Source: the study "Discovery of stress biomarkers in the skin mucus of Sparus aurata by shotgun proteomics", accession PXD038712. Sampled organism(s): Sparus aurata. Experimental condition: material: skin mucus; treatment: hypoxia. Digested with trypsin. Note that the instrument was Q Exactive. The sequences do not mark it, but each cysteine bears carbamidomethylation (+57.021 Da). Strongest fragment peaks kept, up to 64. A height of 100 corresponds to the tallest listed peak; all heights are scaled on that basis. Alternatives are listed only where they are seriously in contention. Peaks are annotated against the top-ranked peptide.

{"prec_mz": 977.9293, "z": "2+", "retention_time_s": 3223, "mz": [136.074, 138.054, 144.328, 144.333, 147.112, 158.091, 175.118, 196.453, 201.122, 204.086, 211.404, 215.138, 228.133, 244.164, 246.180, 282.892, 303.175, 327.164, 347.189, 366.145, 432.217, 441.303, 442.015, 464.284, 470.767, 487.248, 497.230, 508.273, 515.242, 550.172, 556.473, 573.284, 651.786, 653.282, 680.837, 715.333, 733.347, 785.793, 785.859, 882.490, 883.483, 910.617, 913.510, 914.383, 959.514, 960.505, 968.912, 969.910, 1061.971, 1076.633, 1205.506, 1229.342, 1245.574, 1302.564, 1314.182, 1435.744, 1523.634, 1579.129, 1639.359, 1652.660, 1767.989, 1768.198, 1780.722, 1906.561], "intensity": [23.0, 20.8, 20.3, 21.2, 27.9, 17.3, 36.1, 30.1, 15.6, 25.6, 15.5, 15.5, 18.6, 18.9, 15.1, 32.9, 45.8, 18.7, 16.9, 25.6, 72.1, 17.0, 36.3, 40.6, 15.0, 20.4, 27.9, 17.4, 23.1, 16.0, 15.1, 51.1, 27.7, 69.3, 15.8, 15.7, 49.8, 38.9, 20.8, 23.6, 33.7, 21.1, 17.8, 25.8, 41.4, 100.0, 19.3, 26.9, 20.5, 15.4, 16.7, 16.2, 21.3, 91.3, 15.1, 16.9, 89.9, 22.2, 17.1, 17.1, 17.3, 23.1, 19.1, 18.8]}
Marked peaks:
mz,ion
136.074,Y immonium
158.091,y1-NH3
175.118,y1
303.175,y2
366.145,b3
432.217,y3
651.786,y13(2+)
653.282,b5
968.912,prec-H2O(2+)
1205.506,y12
1302.564,y13
1523.634,b15
1652.660,b16
1780.722,b17
Candidates:
- MAYMRPPGGSAASMDEQR: 0.90
Matched intensity: 32%
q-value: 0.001
Protein match: Vigilin (HDLBP, A0A671VJ82)
Organism: Sparus aurata
Neutral mass: 1953.844 Da